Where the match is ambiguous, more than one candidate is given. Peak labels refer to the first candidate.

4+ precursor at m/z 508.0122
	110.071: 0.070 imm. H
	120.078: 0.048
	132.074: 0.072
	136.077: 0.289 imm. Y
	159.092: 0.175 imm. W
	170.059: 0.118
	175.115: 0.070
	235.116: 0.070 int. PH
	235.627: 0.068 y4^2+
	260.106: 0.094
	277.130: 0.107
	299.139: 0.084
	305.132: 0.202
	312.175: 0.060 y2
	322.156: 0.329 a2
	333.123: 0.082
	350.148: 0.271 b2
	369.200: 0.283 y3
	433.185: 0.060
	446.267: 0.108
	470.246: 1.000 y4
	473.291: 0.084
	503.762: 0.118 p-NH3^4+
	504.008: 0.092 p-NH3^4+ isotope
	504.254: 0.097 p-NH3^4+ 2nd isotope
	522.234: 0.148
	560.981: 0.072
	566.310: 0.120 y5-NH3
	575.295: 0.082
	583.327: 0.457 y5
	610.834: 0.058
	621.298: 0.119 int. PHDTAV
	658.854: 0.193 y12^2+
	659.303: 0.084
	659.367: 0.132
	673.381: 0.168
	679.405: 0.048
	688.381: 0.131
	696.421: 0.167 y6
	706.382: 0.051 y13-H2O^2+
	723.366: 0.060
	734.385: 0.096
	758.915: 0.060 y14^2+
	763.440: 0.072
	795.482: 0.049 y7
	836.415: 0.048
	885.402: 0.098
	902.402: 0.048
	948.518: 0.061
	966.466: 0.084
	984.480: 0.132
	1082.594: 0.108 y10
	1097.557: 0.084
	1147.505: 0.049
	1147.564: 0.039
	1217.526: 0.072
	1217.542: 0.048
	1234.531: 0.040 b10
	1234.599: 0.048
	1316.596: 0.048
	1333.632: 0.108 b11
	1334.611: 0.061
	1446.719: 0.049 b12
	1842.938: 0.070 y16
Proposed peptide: WYYSIPHDTAVLLTGHR (confidence 99%)
Monoisotopic mass: 2028.0217 Da; Intensity explained: 59%; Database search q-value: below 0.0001; Observed mass: 2028.020 Da; Residues the ladder does not order: S4-I5, P6-H7, D8-A10, H16-R17

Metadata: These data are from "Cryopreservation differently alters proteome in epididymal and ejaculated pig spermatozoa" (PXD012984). Material from Sus scrofa domesticus was analysed. Sperm pellets extracted in urea/thiourea/CHAPS buffer, cleaned by 1D SDS-PAGE, in-gel trypsin digestion; nanoLC C18 180 min gradient on TripleTOF 5600, data-dependent acquisition for the spectral library and SWATH for quantification. Sample conditions: material: spermatozoa. Cleaved with trypsin. Acquisition instrument: TripleTOF 5600.